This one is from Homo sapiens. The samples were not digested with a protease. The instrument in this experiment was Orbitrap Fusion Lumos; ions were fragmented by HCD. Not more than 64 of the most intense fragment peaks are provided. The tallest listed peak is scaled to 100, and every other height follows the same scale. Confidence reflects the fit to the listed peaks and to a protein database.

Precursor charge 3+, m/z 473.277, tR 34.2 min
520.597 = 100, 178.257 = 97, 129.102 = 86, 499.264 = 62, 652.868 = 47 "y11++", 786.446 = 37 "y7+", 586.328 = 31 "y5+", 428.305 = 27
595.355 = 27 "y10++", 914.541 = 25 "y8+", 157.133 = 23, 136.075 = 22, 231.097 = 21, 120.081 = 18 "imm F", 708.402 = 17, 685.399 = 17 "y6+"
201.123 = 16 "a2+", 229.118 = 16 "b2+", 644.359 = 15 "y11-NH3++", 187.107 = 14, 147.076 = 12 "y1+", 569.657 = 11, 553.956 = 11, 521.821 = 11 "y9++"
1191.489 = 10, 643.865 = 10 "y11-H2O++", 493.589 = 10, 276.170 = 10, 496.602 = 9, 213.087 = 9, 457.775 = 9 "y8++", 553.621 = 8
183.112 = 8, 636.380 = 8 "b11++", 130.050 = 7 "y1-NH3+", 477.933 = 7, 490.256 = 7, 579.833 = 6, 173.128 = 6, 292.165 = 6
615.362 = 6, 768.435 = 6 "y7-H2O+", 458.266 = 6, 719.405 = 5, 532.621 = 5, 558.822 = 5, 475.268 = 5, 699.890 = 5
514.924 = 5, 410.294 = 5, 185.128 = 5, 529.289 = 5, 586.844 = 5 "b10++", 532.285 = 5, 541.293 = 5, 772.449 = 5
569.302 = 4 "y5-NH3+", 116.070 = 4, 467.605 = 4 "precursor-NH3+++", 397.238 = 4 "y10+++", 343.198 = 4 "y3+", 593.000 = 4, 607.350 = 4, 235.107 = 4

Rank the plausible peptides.
  LDFKKTVSRPVQ (confidence 99%)